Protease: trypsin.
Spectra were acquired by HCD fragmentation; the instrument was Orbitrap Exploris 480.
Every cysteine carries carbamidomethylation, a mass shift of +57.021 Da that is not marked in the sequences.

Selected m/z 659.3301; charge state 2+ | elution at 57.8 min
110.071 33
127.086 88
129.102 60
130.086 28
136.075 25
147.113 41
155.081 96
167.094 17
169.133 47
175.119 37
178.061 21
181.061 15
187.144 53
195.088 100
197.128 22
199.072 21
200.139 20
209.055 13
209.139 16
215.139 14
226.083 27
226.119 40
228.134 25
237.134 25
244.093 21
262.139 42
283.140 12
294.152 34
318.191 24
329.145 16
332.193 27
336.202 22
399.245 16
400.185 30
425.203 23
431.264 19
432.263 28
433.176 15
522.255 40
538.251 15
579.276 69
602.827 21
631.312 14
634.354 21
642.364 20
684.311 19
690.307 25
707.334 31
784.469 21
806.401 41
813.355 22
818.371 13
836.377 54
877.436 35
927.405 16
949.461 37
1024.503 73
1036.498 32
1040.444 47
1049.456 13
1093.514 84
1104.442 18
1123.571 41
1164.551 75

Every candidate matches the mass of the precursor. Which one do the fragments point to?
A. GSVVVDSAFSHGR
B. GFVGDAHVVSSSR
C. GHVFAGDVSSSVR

Result: C, GHVFAGDVSSSVR. The b and y ion matches total 2 for A, 3 for B and 9 for C.

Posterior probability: 99%
Identified fragments: 195.088: b2; 1024.503: y10; 806.401: y8; 1123.571: y11; 175.119: y1; 877.436: y9; 294.152: b3; 110.071: H immonium; 634.354: y6; 244.093: internal-AGD; 684.311: b7; 167.094: a2